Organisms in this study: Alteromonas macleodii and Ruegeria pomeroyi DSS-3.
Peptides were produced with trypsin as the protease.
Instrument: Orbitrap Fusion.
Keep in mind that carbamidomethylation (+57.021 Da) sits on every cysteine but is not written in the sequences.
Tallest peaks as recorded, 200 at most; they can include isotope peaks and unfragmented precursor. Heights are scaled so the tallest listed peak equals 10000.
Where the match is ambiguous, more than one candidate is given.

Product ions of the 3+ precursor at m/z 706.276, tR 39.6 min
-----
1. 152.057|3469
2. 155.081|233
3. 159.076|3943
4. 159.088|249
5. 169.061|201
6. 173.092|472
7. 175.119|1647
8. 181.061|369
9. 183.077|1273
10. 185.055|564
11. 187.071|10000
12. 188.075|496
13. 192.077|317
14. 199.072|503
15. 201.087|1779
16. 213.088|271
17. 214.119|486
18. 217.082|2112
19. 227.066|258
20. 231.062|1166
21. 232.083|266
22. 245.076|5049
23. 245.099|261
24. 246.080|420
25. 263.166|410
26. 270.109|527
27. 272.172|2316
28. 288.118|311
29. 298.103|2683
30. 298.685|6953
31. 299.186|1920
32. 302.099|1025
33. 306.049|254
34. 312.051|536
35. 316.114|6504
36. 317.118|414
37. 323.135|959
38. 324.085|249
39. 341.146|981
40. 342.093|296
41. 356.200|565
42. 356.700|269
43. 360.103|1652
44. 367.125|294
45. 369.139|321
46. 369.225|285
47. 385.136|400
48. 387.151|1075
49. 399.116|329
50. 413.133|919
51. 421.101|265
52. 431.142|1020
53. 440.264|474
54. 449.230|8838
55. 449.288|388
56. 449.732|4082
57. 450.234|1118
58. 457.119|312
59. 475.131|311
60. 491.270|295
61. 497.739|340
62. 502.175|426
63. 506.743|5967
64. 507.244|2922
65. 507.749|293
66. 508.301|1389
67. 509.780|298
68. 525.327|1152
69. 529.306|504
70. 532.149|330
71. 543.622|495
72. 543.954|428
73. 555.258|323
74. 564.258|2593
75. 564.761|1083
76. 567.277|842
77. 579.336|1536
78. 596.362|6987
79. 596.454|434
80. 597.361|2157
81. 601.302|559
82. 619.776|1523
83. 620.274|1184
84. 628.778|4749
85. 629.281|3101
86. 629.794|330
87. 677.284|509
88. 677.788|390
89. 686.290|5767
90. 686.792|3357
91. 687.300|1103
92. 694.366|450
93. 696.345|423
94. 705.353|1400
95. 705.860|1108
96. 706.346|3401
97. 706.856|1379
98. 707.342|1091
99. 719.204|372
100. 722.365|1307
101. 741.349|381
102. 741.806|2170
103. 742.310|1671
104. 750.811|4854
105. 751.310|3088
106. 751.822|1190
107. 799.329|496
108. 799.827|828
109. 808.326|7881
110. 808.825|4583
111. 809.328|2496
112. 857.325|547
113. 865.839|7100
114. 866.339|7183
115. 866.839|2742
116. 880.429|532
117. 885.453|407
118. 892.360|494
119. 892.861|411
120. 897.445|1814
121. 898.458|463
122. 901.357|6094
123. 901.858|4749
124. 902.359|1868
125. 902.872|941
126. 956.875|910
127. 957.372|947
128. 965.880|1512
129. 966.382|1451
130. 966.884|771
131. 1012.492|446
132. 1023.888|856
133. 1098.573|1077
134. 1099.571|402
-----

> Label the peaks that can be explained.
y(1) at 175.119 | y(2) at 272.172 | y(4) at 525.327 | y(4)++ at 263.166 | y(5) at 596.362 | y(5)++ at 298.685 | y(6)++ at 356.200 | y(8) at 897.445 | y(8)++ at 449.230 | y(9)++ at 506.743 | y(10)++ at 564.258 | y(11)++ at 628.778 | y(12)++ at 686.290 | y(13)++ at 750.811 | y(14)++ at 808.326 | y(15)++ at 865.839 | y(16)++ at 901.357 | y(17)++ at 965.880 | b(2) at 187.071 | b(3) at 316.114 | b(4) at 387.151 | b(5) at 502.175 | y(4)-NH3 at 508.301 | y(5)-NH3 at 579.336 | y(6)-NH3 at 694.366 | y(8)-NH3 at 880.429 | y(9)-H2O++ at 497.739 | y(11)-H2O++ at 619.776 | y(12)-H2O++ at 677.284 | y(13)-H2O++ at 741.806 | y(15)-NH3++ at 857.325 | y(16)-H2O++ at 892.360 | y(17)-H2O++ at 956.875 | b(2)-H2O at 169.061 | b(3)-H2O at 298.103 | b(4)-H2O at 369.139 | a(2) at 159.076 | a(3) at 288.118 | EA-CO internal at 173.092 | EA-H2O internal at 183.077 | EA internal at 201.087 | DE-CO internal at 217.082 | DE-H2O internal at 227.066 | DD internal at 231.062 | DE internal at 245.076 | ADD internal at 302.099 | DDE-H2O internal at 342.093 | DDE internal at 360.103 | DEAD internal at 431.142 | DDED internal at 475.131 | b(2) iso1 at 188.075 | DE internal iso1 at 246.080 | y(5)++ iso1 at 299.186 | b(3) iso1 at 317.118 | y(6)++ iso1 at 356.700 | y(8)++ iso1 at 449.732 | y(8)++ iso2 at 450.234 | y(9)++ iso1 at 507.244 | y(9)++ iso2 at 507.749 | y(10)++ iso1 at 564.761 | y(5) iso1 at 597.361 | y(11)-H2O++ iso1 at 620.274 | y(11)++ iso1 at 629.281 | y(12)-H2O++ iso1 at 677.788 | y(12)++ iso1 at 686.792 | y(12)++ iso2 at 687.300 | y(13)-H2O++ iso1 at 742.310 | y(13)++ iso1 at 751.310 | y(14)++ iso1 at 808.825 | y(14)++ iso2 at 809.328 | y(15)++ iso1 at 866.339 | y(15)++ iso2 at 866.839 | y(16)-H2O++ iso1 at 892.861 | y(16)++ iso1 at 901.858 | y(16)++ iso2 at 902.359 | y(17)-H2O++ iso1 at 957.372 | y(17)++ iso1 at 966.382 | y(17)++ iso2 at 966.884

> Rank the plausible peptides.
{"ADEADDEDEDDGEDAPRPR": 0.99}

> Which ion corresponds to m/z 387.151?
What appears at m/z 387.151 is b(4), namely the first 4 residues (ADEA), charge 1+.

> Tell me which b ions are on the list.
b2, b3, b4 and b5.

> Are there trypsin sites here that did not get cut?
No, none.